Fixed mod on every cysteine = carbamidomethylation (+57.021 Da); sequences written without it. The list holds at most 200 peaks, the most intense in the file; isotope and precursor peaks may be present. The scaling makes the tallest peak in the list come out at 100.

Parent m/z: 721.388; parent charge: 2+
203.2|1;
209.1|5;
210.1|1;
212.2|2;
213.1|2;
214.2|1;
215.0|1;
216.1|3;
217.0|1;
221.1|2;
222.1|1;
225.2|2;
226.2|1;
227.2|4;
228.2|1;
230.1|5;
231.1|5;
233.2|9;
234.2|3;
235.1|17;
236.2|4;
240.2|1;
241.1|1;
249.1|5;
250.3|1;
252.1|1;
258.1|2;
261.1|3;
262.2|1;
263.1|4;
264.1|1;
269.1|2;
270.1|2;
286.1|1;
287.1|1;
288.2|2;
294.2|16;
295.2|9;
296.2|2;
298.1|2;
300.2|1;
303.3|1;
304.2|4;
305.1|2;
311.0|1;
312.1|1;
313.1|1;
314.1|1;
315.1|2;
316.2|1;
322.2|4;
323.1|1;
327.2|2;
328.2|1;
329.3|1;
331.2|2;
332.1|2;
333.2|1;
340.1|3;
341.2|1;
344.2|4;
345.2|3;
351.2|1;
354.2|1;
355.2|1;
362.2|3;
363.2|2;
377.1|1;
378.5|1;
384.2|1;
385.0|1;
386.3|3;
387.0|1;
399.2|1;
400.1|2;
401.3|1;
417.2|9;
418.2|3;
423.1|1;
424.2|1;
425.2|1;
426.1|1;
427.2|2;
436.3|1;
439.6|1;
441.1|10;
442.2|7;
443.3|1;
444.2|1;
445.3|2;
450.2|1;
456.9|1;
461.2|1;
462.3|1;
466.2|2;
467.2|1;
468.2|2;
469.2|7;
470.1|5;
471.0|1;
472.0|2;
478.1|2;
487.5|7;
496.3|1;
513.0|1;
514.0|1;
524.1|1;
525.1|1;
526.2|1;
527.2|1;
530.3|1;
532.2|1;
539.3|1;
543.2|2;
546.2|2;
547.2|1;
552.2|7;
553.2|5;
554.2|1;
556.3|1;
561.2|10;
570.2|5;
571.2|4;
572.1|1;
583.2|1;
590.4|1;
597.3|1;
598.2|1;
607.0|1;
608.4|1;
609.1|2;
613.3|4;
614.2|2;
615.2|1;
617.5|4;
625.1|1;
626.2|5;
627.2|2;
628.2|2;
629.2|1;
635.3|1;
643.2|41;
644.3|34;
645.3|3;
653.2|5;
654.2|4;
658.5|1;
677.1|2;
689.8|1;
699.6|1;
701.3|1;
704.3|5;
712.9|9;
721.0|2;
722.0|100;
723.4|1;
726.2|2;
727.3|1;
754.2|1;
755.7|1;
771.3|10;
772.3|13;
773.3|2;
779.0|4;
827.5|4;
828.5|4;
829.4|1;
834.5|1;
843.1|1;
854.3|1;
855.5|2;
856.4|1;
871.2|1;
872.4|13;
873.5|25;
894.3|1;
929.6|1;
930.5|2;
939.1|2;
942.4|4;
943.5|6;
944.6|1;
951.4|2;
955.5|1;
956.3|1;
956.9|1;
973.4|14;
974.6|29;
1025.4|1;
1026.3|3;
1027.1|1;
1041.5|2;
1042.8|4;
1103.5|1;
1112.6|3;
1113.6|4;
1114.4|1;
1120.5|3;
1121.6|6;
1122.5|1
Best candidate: [Gln->pyro-Glu]-QPLFTTKPELER
Estimated probability: 99%
Also possible: none close
Chemical formula: C66H104N16O20 | Monoisotopic mass: 1440.7613 Da | Bonds covered: 8 of 11 | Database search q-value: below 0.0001 | Source protein: Anti-sigma F factor (spoIIAB, P10728) | Protein positions: 94-105 | Precursor neutral mass: 1440.761 Da
Identified fragments: {"209.1": "b2", "294.2": "a3", "322.2": "b3", "417.2": "y3", "418.2": "y3 iso1", "441.1": "a4", "469.2": "b4", "546.2": "y4", "552.2": "b5-H2O", "570.2": "b5", "617.5": "y10 2+", "626.2": "y5-NH3", "627.2": "y5-NH3 iso1", "643.2": "y5", "653.2": "b6-H2O", "771.3": "y6", "872.4": "y7", "955.5": "y8-H2O", "973.4": "y8", "1121.6": "b10-NH3", "1122.5": "b10-NH3 iso1"}

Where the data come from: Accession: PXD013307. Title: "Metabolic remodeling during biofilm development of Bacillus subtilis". Sampled organism(s): Bacillus subtilis subsp. subtilis NCIB 3610 = ATCC 6051 = DSM 10. Experimental condition: strain: NCIB 3610; material: pellicle biofilm cells; time: 28 h. For digestion, trypsin was used. Precursors were fragmented using HCD. Fragment masses are of low resolution, good to about 0.5 m/z.